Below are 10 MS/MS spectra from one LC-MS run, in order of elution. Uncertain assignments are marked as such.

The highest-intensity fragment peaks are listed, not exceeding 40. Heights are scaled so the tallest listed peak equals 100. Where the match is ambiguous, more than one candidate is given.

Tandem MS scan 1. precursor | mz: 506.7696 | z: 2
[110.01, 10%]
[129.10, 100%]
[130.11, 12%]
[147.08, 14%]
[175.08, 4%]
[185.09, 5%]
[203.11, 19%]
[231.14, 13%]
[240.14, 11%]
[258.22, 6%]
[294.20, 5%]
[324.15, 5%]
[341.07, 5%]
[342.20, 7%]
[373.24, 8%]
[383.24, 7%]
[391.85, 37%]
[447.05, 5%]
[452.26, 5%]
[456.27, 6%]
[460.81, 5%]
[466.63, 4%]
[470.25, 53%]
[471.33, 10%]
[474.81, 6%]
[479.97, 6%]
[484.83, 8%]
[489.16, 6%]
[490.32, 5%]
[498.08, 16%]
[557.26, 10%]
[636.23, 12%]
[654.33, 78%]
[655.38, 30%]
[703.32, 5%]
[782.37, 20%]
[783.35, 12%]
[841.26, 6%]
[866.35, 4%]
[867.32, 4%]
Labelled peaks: 147.08 is y1, 373.24 is y3, 470.25 is y4, 557.26 is y5, 654.33 is y6, 782.37 is y7, 391.85 is y7++, 231.14 is b2, 456.27 is b4, 866.35 is b8, 129.10 is y1-H2O, 258.22 is y2-H2O, 452.26 is y4-H2O, 636.23 is y6-H2O, 341.07 is b3-H2O, 342.20 is b3-NH3, 203.11 is a2, 498.08 is p-H2O++, 471.33 is y4 isotope, 655.38 is y6 isotope, 783.35 is y7 isotope
ID: TEKPSPPEK (confidence 99%)

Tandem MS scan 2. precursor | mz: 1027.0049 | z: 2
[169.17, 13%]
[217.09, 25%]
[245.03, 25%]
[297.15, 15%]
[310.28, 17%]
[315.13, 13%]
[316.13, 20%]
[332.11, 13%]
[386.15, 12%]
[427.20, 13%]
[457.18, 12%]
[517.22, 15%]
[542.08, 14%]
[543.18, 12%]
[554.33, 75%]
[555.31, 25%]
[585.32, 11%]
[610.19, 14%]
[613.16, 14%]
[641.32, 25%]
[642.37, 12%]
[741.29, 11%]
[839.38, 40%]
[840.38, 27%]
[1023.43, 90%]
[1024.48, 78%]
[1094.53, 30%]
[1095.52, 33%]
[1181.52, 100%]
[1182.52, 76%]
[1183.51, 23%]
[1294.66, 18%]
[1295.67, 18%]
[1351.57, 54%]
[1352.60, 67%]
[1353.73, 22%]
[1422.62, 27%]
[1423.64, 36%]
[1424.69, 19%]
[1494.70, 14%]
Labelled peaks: 310.28 is y2, 457.18 is y3, 554.33 is y4, 641.32 is y5, 839.38 is y7, 1023.43 is y9, 1094.53 is y10, 1181.52 is y11, 1294.66 is y12, 1351.57 is y13, 1422.62 is y14, 245.03 is b2, 316.13 is b3, 427.20 is b4-H2O, 542.08 is b5-H2O, 613.16 is b6-H2O, 741.29 is b8-H2O, 217.09 is a2, 555.31 is y4 isotope, 642.37 is y5 isotope, 840.38 is y7 isotope, 1182.52 is y11 isotope, 1295.67 is y12 isotope
ID: IMAEN[+0.9840]AAGISAPSPTSPFYK (confidence 35%) / IMAENAAGISAPSPTSPFYK selected as M+1 (confidence 10%) / none of these (confidence 55%)
The extra dalton could be deamidation or an isotope peak.

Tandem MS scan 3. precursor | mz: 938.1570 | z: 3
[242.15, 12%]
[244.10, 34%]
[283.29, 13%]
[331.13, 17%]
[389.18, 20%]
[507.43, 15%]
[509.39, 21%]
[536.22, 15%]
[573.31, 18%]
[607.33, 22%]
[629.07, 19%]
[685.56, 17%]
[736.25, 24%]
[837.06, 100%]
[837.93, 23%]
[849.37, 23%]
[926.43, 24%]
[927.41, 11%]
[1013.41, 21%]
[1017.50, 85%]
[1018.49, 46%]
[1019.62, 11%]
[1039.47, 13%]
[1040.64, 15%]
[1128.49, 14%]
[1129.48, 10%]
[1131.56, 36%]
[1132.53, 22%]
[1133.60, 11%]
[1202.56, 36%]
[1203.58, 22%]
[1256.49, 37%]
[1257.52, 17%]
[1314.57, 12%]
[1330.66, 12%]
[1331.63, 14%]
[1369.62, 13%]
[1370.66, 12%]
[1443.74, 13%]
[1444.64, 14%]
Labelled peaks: 389.18 is y4, 536.22 is y5, 607.33 is y6, 736.25 is y7, 849.37 is y8, 1017.50 is y10, 509.39 is y10++, 1131.56 is y11, 1202.56 is y12, 1330.66 is y13, 1443.74 is y14, 1314.57 is y25++, 1013.41 is b10, 507.43 is b10++, 1128.49 is b11, 1256.49 is b12, 629.07 is b12++, 1369.62 is b13, 685.56 is b13++, 1039.47 is b20++, 1018.49 is y10 isotope, 1129.48 is b11 isotope, 1132.53 is y11 isotope, 1203.58 is y12 isotope, 1257.52 is b12 isotope, 1370.66 is b13 isotope, 1444.64 is y14 isotope
ID: NANANKGTLEDQIIQANPALEAFGNAK (confidence 90%)

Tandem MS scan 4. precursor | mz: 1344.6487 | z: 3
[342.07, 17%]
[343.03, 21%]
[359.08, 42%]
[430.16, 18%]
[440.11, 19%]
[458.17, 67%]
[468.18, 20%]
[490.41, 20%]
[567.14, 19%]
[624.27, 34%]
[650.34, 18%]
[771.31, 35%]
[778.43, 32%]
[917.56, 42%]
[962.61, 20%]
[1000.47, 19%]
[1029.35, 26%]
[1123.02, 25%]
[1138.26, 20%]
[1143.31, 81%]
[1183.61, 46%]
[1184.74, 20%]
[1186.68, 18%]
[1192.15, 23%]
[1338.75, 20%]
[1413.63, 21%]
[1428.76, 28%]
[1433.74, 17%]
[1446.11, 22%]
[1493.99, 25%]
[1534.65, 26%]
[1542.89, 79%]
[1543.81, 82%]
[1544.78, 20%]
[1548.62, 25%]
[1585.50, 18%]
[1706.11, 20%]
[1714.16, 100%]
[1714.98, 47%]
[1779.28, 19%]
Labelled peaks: 650.34 is y5, 917.56 is y8, 1183.61 is y10, 1433.74 is y12, 1000.47 is y17++, 1446.11 is y24++, 1493.99 is y25++, 1542.89 is y26++, 1714.16 is y29++, 1143.31 is y29+++, 1192.15 is y30+++, 359.08 is b3, 458.17 is b4, 342.07 is b3-NH3, 440.11 is b4-H2O, 1548.62 is b26-H2O++, 430.16 is a4, 1184.74 is y10 isotope
ID: DDQVFPMNPPKYDKIEDMAMMTHLHEPAVLYNLK selected as M+1 (confidence 75%) / DDQVFPMN[+0.9840]PPKYDKIEDMAMMTHLHEPAVLYNLK (confidence 15%)
The extra dalton could be deamidation or an isotope peak.

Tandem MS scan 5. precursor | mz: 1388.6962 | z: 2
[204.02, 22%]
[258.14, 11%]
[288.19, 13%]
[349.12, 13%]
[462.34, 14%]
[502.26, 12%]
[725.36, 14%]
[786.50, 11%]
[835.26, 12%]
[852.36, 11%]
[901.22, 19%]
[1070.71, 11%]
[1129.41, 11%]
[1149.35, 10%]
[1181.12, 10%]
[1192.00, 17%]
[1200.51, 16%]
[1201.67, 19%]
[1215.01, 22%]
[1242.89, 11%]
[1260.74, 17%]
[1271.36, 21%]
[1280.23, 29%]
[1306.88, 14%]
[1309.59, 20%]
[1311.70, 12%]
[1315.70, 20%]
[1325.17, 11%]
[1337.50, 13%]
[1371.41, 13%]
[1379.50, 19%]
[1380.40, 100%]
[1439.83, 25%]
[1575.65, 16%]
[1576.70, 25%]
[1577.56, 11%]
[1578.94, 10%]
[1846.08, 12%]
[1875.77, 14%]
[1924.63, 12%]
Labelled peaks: 349.12 is y3, 462.34 is y4, 852.36 is y7, 1575.65 is y13, 258.14 is b2, 786.50 is b7, 901.22 is b8, 1200.51 is b10, 1337.50 is b11, 835.26 is y7-NH3, 1215.01 is y20-H2O++, 1309.59 is a11
ID: EKAQELSDWIHQLESEKFDLMAK selected as M+1 (confidence 75%) / EKAQELSDWIHQ[+0.9840]LESEKFDLMAK (confidence 15%)
The extra dalton could be deamidation or an isotope peak.

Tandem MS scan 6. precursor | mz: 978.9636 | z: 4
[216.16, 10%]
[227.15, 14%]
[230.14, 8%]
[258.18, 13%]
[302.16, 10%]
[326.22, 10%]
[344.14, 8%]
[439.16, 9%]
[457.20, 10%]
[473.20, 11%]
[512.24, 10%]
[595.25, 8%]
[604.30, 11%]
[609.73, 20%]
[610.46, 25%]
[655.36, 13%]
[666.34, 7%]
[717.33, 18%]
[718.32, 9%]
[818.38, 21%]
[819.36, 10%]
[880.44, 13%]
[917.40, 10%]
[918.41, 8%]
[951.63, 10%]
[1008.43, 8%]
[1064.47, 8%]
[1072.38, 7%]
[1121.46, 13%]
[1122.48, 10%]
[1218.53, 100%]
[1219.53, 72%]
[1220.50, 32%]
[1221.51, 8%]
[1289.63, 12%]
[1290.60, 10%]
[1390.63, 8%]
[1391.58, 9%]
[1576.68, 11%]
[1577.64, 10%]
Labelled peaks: 439.16 is y3, 655.36 is y5, 818.38 is y6, 917.40 is y7, 1064.47 is y8, 1121.46 is y9, 1218.53 is y10, 609.73 is y10++, 1289.63 is y11, 1390.63 is y12, 1576.68 is y14, 216.16 is b2, 344.14 is b3, 473.20 is b4, 604.30 is b5, 717.33 is b6, 880.44 is b7, 1008.43 is b8, 258.18 is y2-H2O, 326.22 is b3-H2O, 718.32 is b6 isotope, 819.36 is y6 isotope, 918.41 is y7 isotope, 1122.48 is y9 isotope, 1219.53 is y10 isotope, 1290.60 is y11 isotope, 1391.58 is y12 isotope, 1577.64 is y14 isotope
ID: SQQEMLYQTQ[+0.9840]VTAFVQEPKVGETAPGFVYSEYEK (confidence 30%) / SQQEMLYQTQVTAFVQEPKVGETAPGFVYSEYEK selected as M+1 (confidence 25%) / SQQEMLYQTQVTAFVQ[+0.9840]EPKVGETAPGFVYSEYEK (confidence 25%) / SQQEMLYQ[+0.9840]TQVTAFVQEPKVGETAPGFVYSEYEK (confidence 10%)
The extra dalton could be deamidation or an isotope peak.

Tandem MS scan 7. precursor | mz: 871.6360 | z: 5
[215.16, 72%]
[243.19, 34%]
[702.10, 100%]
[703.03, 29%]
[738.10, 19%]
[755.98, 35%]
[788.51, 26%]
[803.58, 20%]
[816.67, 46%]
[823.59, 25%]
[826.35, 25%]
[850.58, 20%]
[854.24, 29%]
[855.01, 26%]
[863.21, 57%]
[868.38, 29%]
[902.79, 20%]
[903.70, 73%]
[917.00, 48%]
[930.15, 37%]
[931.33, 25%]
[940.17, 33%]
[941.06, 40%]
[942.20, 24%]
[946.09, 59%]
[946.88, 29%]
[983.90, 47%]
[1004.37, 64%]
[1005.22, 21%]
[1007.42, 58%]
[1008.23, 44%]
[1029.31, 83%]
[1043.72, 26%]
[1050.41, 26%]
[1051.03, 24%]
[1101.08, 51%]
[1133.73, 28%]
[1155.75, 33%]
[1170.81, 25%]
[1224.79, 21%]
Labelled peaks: 702.10 is y11++, 930.15 is y15++, 1043.72 is y17++, 1155.75 is y19++, 816.67 is y20+++, 854.24 is y21+++, 946.09 is y23+++, 983.90 is y24+++, 1007.42 is y25+++, 1050.41 is y26+++, 243.19 is b2, 215.16 is a2, 1133.73 is y9 or y28+++, 868.38 is p-H2O^5
ID: EIVSYVHQVC[+47.9847]EALQFLHSHNIGHFDIRPENIIYQTR (confidence 25%) / none of these (confidence 75%)

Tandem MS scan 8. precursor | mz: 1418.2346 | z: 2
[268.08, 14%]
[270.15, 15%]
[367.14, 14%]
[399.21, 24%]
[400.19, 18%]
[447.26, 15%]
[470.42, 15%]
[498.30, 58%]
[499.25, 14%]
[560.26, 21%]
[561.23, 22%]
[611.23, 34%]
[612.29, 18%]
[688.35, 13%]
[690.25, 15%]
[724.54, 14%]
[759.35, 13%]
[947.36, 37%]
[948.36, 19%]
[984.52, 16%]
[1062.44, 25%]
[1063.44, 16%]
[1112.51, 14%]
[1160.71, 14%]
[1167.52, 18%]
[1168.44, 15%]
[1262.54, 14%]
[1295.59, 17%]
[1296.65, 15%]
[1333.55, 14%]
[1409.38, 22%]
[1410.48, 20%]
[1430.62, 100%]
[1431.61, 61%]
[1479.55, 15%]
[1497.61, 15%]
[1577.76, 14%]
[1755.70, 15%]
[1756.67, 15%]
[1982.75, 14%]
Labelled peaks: 447.26 is y4, 560.26 is y5, 688.35 is y6, 759.35 is y7, 1167.52 is y11, 1755.70 is y16, 1982.75 is y18, 1112.51 is y20++, 270.15 is b3, 399.21 is b4, 498.30 is b5, 611.23 is b6, 724.54 is b7, 1062.44 is b10-NH3, 1295.59 is y12 or b12, 499.25 is b5 isotope, 612.29 is b6 isotope, 1063.44 is b10-NH3 isotope, 1168.44 is y11 isotope, 1756.67 is y16 isotope
ID: GLVEVIIQNLSEEDKGSYTAQLQDGK selected as M+1 (confidence 98%)

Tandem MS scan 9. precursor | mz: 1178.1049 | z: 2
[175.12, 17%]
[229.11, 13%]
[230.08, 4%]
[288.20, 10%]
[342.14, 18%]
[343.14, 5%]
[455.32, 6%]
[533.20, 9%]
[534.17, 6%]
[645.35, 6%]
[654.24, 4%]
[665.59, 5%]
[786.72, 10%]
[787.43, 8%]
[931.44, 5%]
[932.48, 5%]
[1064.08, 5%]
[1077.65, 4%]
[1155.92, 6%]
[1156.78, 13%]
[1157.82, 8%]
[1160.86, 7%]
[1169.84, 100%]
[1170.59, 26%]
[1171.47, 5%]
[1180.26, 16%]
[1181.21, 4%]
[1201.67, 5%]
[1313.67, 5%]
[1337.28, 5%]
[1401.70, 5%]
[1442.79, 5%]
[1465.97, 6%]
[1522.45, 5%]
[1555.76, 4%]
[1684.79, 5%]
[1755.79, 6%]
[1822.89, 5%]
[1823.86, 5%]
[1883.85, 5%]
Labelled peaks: 175.12 is y1, 932.48 is y8, 1201.67 is y10, 786.72 is y13++, 1064.08 is y18++, 229.11 is b2, 342.14 is b3, 455.32 is b4, 654.24 is b6, 645.35 is y5-H2O, 1313.67 is y11-NH3, 1442.79 is y12-NH3, 1555.76 is y13-NH3, 1684.79 is y14-NH3, 1755.79 is y15-NH3, 1883.85 is y16-NH3
ID: NNLLQAELEELRAVVEQ[+0.9840]TER (confidence 70%) / none of these (confidence 30%)

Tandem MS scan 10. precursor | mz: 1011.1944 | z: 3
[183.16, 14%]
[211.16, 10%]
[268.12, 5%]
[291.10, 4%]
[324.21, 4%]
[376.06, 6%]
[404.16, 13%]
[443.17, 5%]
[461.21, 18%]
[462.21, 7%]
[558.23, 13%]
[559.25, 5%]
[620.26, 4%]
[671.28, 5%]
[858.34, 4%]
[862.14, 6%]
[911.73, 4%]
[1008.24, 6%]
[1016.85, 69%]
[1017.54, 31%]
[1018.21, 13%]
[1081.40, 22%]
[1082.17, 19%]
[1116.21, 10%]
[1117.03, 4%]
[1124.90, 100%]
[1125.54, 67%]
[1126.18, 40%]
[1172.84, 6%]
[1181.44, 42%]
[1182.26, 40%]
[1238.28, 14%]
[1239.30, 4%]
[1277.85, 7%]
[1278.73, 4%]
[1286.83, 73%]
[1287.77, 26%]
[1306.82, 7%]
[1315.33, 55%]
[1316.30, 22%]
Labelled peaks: no ion series assigned
ID: not identified

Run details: Sample from Homo sapiens. Label-free proteomic profiling of healthy human skeletal muscle biopsies from two groups, to describe molecular differences in muscle under physiological conditions. The proteomes of the two groups were compared as part of a combined morphological, transcriptomic and proteomic study. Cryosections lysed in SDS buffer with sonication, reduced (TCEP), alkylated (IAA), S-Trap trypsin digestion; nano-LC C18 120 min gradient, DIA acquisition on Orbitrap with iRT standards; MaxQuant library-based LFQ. The digesting enzyme was trypsin. Tandem mass spectra were obtained on Orbitrap Fusion Lumos by means of HCD fragmentation. Fragment m/z values are accurate only to about 0.5.